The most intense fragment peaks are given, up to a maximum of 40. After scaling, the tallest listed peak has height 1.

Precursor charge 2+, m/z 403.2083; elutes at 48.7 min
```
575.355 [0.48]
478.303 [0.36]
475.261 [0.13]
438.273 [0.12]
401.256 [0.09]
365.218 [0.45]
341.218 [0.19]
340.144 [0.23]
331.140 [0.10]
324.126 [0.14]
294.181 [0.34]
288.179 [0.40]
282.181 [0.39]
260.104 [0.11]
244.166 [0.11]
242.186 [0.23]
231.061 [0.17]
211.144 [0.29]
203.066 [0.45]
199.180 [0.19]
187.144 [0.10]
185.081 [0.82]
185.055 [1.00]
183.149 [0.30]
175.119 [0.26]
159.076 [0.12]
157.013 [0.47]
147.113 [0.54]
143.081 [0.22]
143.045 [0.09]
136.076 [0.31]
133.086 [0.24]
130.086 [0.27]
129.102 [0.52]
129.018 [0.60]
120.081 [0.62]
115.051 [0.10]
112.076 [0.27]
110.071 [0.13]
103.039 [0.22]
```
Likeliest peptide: DDPLAFK (prob. 99%)
Modifications: none
Theoretical neutral mass: 804.4018 Da
Share of listed intensity explained: 41%
Cleavages seen: 5 of 6
Source protein: Nucleolar MIF4G domain-containing protein 1 homolog (CG9004, Q9W020)
Protein positions: 510-516
Species: Drosophila melanogaster
Precursor neutral mass: 804.402 Da
Annotation: 120.081 = F immonium; 129.102 = y1-H2O; 130.086 = y1-NH3; 147.113 = y1; 203.066 = a2; 231.061 = b2; 282.181 = internal-PLA; 288.179 = y5++; 294.181 = y2; 365.218 = y3; 478.303 = y4; 575.355 = y5

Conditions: Sample: Drosophila melanogaster. Protease used: trypsin. Instrument: Q Exactive; fragmentation: HCD.